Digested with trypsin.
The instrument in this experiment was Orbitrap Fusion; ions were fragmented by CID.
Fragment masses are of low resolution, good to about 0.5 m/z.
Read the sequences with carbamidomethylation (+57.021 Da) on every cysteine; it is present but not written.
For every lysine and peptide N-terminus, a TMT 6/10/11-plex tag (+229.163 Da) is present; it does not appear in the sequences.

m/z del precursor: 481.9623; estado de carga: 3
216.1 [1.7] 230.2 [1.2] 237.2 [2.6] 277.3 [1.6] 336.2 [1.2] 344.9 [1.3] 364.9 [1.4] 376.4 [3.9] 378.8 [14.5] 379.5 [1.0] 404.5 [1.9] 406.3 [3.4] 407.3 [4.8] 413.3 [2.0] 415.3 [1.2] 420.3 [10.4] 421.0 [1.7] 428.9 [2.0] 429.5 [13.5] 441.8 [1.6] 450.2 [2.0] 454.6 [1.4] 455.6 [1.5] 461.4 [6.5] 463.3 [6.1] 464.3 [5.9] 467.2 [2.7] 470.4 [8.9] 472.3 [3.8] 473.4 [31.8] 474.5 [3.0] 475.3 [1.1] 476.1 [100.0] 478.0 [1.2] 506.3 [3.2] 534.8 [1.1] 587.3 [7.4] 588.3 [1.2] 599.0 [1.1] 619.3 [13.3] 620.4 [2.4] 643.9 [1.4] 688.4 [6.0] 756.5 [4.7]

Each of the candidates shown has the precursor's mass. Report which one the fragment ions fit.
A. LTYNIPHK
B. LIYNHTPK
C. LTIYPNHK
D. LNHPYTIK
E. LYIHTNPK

It's E: LYIHTNPK.

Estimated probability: 0.99
Peak identities:
476.1	p-H2O³⁺
473.4	y2
378.8	b4²⁺
429.5	b5²⁺
619.3	b3
420.3	b5-H2O²⁺
587.3	y3
688.4	y4
756.5	b4
376.4	y1
506.3	b2
474.5	y2 isotope
237.2	y2²⁺
620.4	b3 isotope
413.3	y5²⁺
588.3	y3 isotope